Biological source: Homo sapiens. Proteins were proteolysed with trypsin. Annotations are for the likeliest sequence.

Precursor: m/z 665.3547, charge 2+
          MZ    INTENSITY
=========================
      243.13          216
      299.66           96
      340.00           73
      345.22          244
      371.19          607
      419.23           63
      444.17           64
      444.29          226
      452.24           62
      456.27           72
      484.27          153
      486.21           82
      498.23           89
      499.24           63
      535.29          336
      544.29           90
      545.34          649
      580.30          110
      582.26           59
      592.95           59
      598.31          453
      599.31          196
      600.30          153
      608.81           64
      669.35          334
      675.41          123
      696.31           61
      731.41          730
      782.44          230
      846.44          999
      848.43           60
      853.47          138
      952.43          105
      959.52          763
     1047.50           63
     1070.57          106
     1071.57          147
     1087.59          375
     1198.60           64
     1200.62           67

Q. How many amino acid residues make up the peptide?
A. 11 residues in total.

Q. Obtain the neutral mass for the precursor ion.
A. Multiplying (m/z − 1.00728) by 2 gives a neutral mass of 1328.695 Da.

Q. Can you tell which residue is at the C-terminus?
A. R, arginine.

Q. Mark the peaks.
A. y3 +GLR 345.22, y4 +V 444.29, y5 +T 545.34, y6 +W 731.41, y7 +D 846.44, y8 +L 959.52, y9 +Q 1087.59, y9^2 544.29, y10^2 +E 608.81, b2 +LE 243.13, b3 +Q 371.19, b4 +L 484.27, b5 +D 599.31, y9-NH3 1070.57, y9-H2O^2 535.29, y10-H2O 1198.60, y10-NH3^2 600.30, a4 456.27

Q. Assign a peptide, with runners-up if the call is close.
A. LEQLDWTVGLR
Estimated confidence: 99%
Alternatives: none in contention

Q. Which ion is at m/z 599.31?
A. It is b5 at m/z 599.31: the first 5 residues (LEQLD), charge 1+.

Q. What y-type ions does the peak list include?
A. y3, y4, y5, y6, y7, y8, y9 and y10.

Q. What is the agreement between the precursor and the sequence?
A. Theoretical m/z 665.3617; mass error -10.5 ppm.

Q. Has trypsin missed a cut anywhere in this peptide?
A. No site was missed.